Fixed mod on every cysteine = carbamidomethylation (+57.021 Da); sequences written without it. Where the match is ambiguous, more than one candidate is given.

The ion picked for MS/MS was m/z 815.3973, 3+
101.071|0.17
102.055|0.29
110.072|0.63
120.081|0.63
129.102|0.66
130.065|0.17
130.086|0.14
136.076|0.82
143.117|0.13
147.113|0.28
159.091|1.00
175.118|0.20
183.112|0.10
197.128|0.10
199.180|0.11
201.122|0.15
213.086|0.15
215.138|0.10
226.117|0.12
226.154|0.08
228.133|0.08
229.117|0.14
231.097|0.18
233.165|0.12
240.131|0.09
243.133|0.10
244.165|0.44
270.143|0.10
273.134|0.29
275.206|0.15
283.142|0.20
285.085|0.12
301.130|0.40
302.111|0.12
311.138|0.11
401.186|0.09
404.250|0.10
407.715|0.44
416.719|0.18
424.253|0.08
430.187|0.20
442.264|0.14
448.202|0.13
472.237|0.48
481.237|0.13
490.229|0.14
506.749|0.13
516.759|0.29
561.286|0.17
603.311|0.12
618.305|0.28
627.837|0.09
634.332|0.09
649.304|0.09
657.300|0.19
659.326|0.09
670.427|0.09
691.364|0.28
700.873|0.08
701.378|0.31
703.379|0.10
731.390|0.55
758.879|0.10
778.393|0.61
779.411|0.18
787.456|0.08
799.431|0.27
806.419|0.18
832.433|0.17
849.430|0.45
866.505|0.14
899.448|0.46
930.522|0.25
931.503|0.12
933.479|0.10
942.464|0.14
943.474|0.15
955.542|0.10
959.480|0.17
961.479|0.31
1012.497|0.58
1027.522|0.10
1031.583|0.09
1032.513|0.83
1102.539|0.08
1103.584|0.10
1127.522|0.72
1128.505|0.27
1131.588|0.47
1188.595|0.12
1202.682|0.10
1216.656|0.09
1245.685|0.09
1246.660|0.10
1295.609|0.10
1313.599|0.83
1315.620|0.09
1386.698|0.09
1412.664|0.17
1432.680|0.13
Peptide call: HYFIGITEAVWDYASGTEEKK
Probability correct: 0.99
PTMs: none | Theoretical neutral mass: 2443.1696 Da | Protein match: Ceruloplasmin (Cp, Q61147)
Fragment ions: 147.11 = y1; 275.21 = y2; 404.25 = y3; 634.33 = y5; 691.36 = y6; 778.39 = y7; 849.43 = y8; 1012.50 = y9; 506.75 = y9++; 1127.52 = y10; 1313.60 = y11; 657.30 = y11++; 1412.66 = y12; 942.46 = y17++; 301.13 = b2; 448.20 = b3; 561.29 = b4; 618.31 = b5; 731.39 = b6; 832.43 = b7; 416.72 = b7++; 961.48 = b8; 481.24 = b8++; 1032.51 = b9; 516.76 = b9++; 1131.59 = b10; 659.33 = b11++; 1432.68 = b12; 129.10 = y1-H2O; 130.09 = y1-NH3; 1295.61 = y11-H2O; 430.19 = b3-H2O; 407.72 = b7-H2O++; 943.47 = b8-H2O; 472.24 = b8-H2O++; 273.13 = a2; 933.48 = a8; 1103.58 = a10; 197.13 = internal IT-H2O; 213.09 = internal TE-H2O; 215.14 = internal IT; 231.10 = internal TE; 283.14 = internal YF-CO; 302.11 = internal WD; 311.14 = internal YF; 102.06 = immonium E; 110.07 = immonium H; 120.08 = immonium F; 136.08 = immonium Y; 159.09 = immonium W

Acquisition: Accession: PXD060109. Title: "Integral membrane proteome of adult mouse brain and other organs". Taxonomy: Mus musculus. Conditions of this sample: genotype: wild type; material: spleen; extract: integral membrane fraction (carbonate-extracted); time: adult. The protease used was trypsin.